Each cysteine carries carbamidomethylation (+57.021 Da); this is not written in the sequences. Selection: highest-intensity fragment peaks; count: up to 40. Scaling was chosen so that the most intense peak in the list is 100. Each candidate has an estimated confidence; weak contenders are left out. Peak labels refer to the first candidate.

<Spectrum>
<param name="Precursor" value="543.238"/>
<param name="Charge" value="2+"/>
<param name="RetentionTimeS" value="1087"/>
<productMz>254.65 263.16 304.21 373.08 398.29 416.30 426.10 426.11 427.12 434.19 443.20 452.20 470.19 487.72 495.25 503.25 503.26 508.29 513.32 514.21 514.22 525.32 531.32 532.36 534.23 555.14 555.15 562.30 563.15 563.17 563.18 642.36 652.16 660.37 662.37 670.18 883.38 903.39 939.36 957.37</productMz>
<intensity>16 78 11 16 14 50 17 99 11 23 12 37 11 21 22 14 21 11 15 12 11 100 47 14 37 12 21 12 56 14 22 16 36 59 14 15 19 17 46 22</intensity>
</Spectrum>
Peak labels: 416.30 = y3 +LRK | 531.32 = y4 +D | 660.37 = y5 +E | 903.39 = y6 +Y(+79.97) | 452.20 = y6²⁺ | 487.72 = y7²⁺ +A | 426.11 = b3 +(-17.03)-QAY(+79.97) | 555.15 = b4 +E | 670.18 = b5 +D | 939.36 = b7 +LR | 470.19 = b7²⁺ | 398.29 = y3-H2O | 513.32 = y4-H2O | 642.36 = y5-H2O | 443.20 = y6-H2O²⁺ | 652.16 = b5-H2O | 534.23 = p-H2O²⁺
Sequence: (-17.03)-QAY(+79.97)EDLRK (very strong, 99%)
Modified residues: cyclisation to pyroglutamate on the N-terminus and phosphorylation on Y3
Formula: C44H69N12O18P
Theoretical neutral mass: 1084.4590 Da
Share of listed intensity explained: 50%
Bonds covered: 6 of 7
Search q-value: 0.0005
From protein: Structural maintenance of chromosomes protein 4 (SMC4, Q9NTJ3)
Protein positions: 1122-1129
Species: Homo sapiens

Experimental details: Sample from Homo sapiens. The sample: strain: HEK293T; material: cell lysate; extract: TiO2 phosphopeptide enrichment. Protein cleavage by trypsin.